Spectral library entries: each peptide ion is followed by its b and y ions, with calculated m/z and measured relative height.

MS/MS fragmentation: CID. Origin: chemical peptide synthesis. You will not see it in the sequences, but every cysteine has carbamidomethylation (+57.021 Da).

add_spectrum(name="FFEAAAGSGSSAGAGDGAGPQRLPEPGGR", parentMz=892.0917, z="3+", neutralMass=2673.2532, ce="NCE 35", mzs=[295.144,386.215,424.187,495.224,553.807,566.261,582.318,612.310,637.298,646.347,694.320,703.860,725.394,732.371,767.890,781.352,796.400,831.919,838.373,875.435,918.951,925.405,947.462,990.978,1019.488,1031.983,1055.007,1083.474,1090.526,1126.044,1145.030,1190.565,1291.687], intensities=[20,40,30,40,20,60,40,30,120,100,50,20,10,70,20,50,150,110,20,110,130,10,400,290,1000,60,650,20,330,230,40,190,30], annotation=["b2","y4","b3","b4","y10++","b5","y11++","y6","b6","y13++","b7","y14++","y7","y15++","y16++","b8","y17++","y18++","b9","y19++","y20++","b10","y21++","y22++","y23++","b23++","y24++","b12","y25++","y26++","b25++","y27++","y13"])

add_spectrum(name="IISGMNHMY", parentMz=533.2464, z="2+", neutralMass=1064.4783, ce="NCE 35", mzs=[182.081,227.175,314.207,420.162,442.710,450.181,476.704,502.269,564.224,695.264,752.285,753.371,839.317,884.412,952.402], intensities=[20,220,30,50,40,10,20,20,30,20,70,40,1000,40,20], annotation=["y1","b2","b3","y7++","b8++","y3","y8++","b5","y4","y5","y6","b7","y7","b8","y8"])

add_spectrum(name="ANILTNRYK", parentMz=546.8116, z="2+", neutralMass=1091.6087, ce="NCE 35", mzs=[186.087,299.171,310.176,341.188,392.227,397.730,412.255,454.272,466.277,473.759,511.293,513.303,580.320,627.346,681.368,783.447,794.452,907.536,946.510], intensities=[420,400,80,40,10,110,90,570,60,50,70,60,230,20,1000,120,820,140,170], annotation=["b2","b3","y2","y5++","b7++","y6++","b4","y7++","y3","b8++","y8++","b5","y4","b6","y5","b7","y6","y7","b8"])

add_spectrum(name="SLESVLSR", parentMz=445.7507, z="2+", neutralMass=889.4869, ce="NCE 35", mzs=[175.119,201.123,262.151,330.166,345.693,375.235,402.235,417.198,474.303,516.266,561.336,629.350,690.378,716.383], intensities=[30,330,150,160,90,1000,30,220,200,440,370,80,790,20], annotation=["y1","b2","y2","b3","y6++","y3","y7++","b4","y4","b5","y5","b6","y6","b7"])

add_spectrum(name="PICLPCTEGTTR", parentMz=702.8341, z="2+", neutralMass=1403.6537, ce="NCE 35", mzs=[211.144,276.167,371.175,377.214,412.682,434.236,461.208,484.259,517.750,563.278,581.312,597.766,654.308,664.326,824.357,921.409,971.432,1034.494,1194.524,1230.549], intensities=[20,10,280,10,10,60,50,230,20,20,20,90,30,30,30,1000,30,170,250,20], annotation=["b2","y2","b3","y3","y7++","y4","y8++","b4","y9++","y5","b5","y10++","y11++","y6","y7","y8","b8","y9","y10","b11"])

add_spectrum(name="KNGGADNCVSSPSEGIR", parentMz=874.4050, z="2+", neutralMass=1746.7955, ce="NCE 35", mzs=[300.167,345.224,357.188,409.167,416.712,428.225,474.267,543.252,545.733,546.261,561.299,657.295,658.352,660.796,696.315,702.296,724.825,730.807,745.384,753.336,787.349,810.358,817.326,832.416,916.394,931.484,1003.426,1090.458,1091.515,1187.511,1205.558,1274.543,1320.585,1391.622,1403.586,1448.643,1505.665,1573.691,1619.708], intensities=[20,170,10,10,10,20,40,380,10,30,40,60,870,20,20,20,20,20,510,60,10,370,60,1000,150,390,100,160,340,30,950,20,210,60,140,60,280,90,100], annotation=["b3","y3","b4","b8++","y8++","b5","y4","b6","b11++","y10++","y5","b7","y6","y12++","y13++","b14++","y14++","b15++","y7","y15++","b16++","y16++","b8","y8","b9","y9","b10","b11","y10","b12","y11","b13","y12","y13","b14","y14","y15","b16","y16"])

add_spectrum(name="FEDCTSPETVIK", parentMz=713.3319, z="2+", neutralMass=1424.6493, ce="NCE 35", mzs=[260.197,277.118,343.708,359.265,387.224,392.145,460.313,517.763,552.176,575.276,589.356,639.798,653.224,686.408,740.256,773.440,837.308,874.488,966.351,1034.519,1067.399,1149.546,1166.467,1278.588,1279.551], intensities=[90,290,10,60,10,200,110,30,130,170,40,30,150,1000,160,780,10,610,50,280,40,1000,120,30,190], annotation=["y2","b2","y6++","y3","y7++","b3","y4","y9++","b4","y10++","y5","y11++","b5","y6","b6","y7","b7","y8","b8","y9","b9","y10","b10","y11","b11"])

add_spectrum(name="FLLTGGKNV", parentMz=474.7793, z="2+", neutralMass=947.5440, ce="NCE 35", mzs=[232.129,261.160,344.703,360.224,374.244,401.245,416.240,417.246,532.313,575.315,589.334,688.399,717.429,801.483,831.472], intensities=[60,720,90,30,290,20,70,160,50,730,20,1000,100,20,100], annotation=["y2","b2","y7++","y3","b3","y8++","b8++","y4","b5","y6","b6","y7","b7","y8","b8"])

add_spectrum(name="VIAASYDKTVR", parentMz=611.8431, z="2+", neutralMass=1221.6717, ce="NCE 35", mzs=[175.119,213.160,274.187,284.197,355.234,375.235,391.214,424.729,434.730,442.266,470.248,503.330,505.767,562.309,618.357,720.356,781.420,848.451,868.452,939.489,949.499,1010.527,1048.567], intensities=[10,110,10,100,30,60,10,20,70,10,180,240,1000,210,70,70,190,10,360,210,10,540,40], annotation=["y1","b2","y2","b3","b4","y3","y6++","b8++","y7++","b5","y8++","y4","y9++","y10++","y5","b7","y6","b8","y7","y8","b9","y9","b10"])

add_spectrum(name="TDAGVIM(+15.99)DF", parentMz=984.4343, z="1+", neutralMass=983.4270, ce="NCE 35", mzs=[428.149,444.209,541.233,557.293,640.301,697.323,704.328,768.360,819.355,883.387], intensities=[240,150,680,460,160,200,480,630,1000,40], annotation=["y3","b5","y4","b6","y5","y6","b7","y7","b8","y8"])

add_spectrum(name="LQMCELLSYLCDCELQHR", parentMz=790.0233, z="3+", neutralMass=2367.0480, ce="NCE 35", mzs=[242.150,615.771,697.303,740.819,775.348,797.361,842.394,853.903,918.424,998.440,1063.960], intensities=[30,10,30,80,10,20,10,60,70,210,1000], annotation=["b2","y9++","y10++","y11++","b6","y12++","y6","y13++","y14++","y15++","y16++"])